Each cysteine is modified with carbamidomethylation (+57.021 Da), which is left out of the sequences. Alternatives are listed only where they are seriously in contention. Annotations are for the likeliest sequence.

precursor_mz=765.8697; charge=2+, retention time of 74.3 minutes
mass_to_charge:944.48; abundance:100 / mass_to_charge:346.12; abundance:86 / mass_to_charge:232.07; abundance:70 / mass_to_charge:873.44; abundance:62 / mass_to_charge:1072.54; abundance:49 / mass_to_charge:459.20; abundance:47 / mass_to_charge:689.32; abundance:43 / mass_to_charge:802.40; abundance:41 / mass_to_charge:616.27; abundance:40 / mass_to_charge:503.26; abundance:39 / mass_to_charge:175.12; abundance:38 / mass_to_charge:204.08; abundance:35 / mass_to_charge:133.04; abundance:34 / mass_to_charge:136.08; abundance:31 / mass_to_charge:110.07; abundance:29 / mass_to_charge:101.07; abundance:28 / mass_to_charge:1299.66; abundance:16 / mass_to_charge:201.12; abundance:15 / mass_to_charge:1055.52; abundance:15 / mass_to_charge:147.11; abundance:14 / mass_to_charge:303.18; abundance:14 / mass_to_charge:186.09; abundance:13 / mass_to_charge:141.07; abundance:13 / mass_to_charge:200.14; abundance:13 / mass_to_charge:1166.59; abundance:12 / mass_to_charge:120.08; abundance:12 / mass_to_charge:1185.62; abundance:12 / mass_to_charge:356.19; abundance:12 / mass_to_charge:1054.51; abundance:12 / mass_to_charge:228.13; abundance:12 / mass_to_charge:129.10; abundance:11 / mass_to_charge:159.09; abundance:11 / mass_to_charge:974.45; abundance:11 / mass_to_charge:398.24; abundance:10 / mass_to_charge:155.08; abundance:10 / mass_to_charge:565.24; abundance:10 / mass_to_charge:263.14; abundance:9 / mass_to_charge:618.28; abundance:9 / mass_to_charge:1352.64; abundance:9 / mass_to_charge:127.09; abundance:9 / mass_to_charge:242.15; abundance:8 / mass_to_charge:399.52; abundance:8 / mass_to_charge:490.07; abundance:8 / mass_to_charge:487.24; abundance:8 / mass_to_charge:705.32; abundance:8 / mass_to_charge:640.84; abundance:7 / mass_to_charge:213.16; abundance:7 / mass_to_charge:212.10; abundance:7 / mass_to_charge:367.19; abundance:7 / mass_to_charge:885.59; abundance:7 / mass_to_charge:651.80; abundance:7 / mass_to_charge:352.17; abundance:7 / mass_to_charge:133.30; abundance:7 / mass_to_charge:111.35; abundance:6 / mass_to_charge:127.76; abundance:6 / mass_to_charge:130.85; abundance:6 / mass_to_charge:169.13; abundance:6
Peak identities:
175.12 → y1
303.18 → y2
503.26 → y4
618.28 → y5
689.32 → y6
802.40 → y7
873.44 → y8
944.48 → y9
1072.54 → y10
1185.62 → y11
1299.66 → y12
232.07 → b2
346.12 → b3
459.20 → b4
1055.52 → y10-NH3
133.04 → a1
204.08 → a2
186.09 → internal AN
200.14 → internal NL-CO
228.13 → internal NL
242.15 → internal LQ
356.19 → internal NLQ
101.07 → imm. Q
First choice: CANLQAAIADAEQR
Confidence: very strong, 99%
Runners-up: none close
Modifications: only the fixed ones; Molecular formula: C61H103N21O23S; Mass error: -0.5 ppm; Bonds covered: 11 of 13; Order not fixed by the main ion series: C1-A2, A11-E12

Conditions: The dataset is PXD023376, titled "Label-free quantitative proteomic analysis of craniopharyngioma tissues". Sample: Homo sapiens. The protease used was trypsin. Tandem mass spectra were obtained on Q Exactive Plus by means of HCD fragmentation.